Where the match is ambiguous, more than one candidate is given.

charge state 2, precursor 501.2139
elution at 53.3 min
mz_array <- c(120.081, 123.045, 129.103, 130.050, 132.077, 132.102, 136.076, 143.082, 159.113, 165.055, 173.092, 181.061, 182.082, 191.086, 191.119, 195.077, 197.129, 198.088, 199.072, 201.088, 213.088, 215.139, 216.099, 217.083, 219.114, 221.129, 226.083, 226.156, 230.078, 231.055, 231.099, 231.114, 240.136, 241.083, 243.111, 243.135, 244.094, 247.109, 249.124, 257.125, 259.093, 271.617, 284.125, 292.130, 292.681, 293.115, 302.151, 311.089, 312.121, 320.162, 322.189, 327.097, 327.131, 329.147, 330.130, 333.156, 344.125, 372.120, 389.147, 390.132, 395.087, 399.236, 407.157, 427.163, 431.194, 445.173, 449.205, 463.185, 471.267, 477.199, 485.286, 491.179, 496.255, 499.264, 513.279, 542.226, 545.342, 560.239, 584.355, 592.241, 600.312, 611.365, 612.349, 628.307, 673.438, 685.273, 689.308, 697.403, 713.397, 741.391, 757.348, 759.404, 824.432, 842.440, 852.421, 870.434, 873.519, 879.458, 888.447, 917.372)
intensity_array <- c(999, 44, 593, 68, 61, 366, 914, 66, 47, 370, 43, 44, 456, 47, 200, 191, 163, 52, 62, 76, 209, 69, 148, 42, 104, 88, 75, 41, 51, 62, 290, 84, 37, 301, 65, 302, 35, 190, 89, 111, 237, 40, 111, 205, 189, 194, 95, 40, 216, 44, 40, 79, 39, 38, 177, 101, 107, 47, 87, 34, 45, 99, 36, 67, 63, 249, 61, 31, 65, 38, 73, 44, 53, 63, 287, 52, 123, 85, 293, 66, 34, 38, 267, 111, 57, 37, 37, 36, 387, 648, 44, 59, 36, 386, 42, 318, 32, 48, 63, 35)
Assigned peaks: F immonium 120.081 | Y immonium 136.076 | y1 182.082 | a2 231.099 | b2-H2O 241.083 | b2 259.093 | y2-H2O 292.130 | y2-NH3 293.115 | int. AFT-H2O 302.151 | b3-H2O 312.121 | int. AFT 320.162 | b3 330.130 | y3-NH3 407.157 | a4 449.205 | b4 477.199 | b5-H2O 560.239
Candidate: EEAFTNQY 95%
Modified residues: none
Elemental formula: C44H60N10O17
Calculated mass: 1000.4138 Da
Share of listed intensity explained: 31%
Backbone bonds with an ion: 4 of 7
From protein: Histone-lysine N-methyltransferase SETD5 (SETD5, Q9C0A6)
Protein positions: 218-225
Measured neutral mass: 1000.413 Da

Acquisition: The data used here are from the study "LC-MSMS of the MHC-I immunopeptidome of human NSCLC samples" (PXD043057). The specimen is from Homo sapiens. Conditions of this sample: material: lung tumor tissue; clinical group: non-small cell lung carcinoma; extract: MHC class I immunoprecipitation (W6/32), eluted peptides. No protease digestion was performed before the peptides were measured. Instrument: orbitrap.